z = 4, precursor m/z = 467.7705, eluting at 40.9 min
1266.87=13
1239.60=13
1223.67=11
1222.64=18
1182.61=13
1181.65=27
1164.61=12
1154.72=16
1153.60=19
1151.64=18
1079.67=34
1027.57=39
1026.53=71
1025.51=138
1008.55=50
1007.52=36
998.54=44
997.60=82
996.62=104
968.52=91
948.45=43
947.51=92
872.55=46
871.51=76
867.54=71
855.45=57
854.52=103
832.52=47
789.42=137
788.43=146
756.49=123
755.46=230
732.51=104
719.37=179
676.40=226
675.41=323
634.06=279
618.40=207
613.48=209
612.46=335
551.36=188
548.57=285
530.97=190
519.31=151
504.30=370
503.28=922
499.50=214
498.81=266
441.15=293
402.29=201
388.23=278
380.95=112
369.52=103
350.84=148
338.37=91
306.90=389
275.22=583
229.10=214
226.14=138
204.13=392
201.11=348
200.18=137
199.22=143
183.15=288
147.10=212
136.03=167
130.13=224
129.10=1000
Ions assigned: 129.10 = y1-H2O; 147.10 = y1; 204.13 = y2; 275.22 = y3; 388.23 = y4; 498.81 = b9++; 503.28 = y5; 504.30 = y5 isotope; 519.31 = y15+++; 548.57 = b10++; 634.06 = b12++; 755.46 = y8-H2O; 756.49 = y8-H2O isotope; 788.43 = b15-H2O++; 867.54 = b8; 996.62 = b9; 997.60 = b9 isotope; 1181.65 = a11
Top candidate: LKAGDRLIEVNGVDLAGK
Confidence: almost certain
Alternative assignments: n/a
Chemical formula: C81H142N24O26; Precursor mass error: +0.1 ppm; Bonds covered: 10 of 17; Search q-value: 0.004; Source protein: Partitioning defective 3 homolog (Pard3, Q99NH2); Position in protein: 505-522; Organism: Mus musculus; Observed mass: 1867.053 Da; Order not fixed by the main ion series: L1-A3, G4-I8, N11-G12

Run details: The sample comes from Mus musculus. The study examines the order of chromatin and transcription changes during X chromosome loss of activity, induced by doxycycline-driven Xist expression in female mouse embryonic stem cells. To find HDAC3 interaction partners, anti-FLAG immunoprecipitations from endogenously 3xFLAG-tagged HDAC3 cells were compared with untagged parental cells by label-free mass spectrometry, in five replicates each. Sample details: strain: TX1072 female embryonic stem cell line or derived clone; material: embryonic stem cell nuclear extract; extract: anti-FLAG immunoprecipitation, on-bead digest. Protein digestion was performed with trypsin. Spectra from Orbitrap Fusion, fragmentation method HCD. Fragment m/z values are accurate only to about 0.5.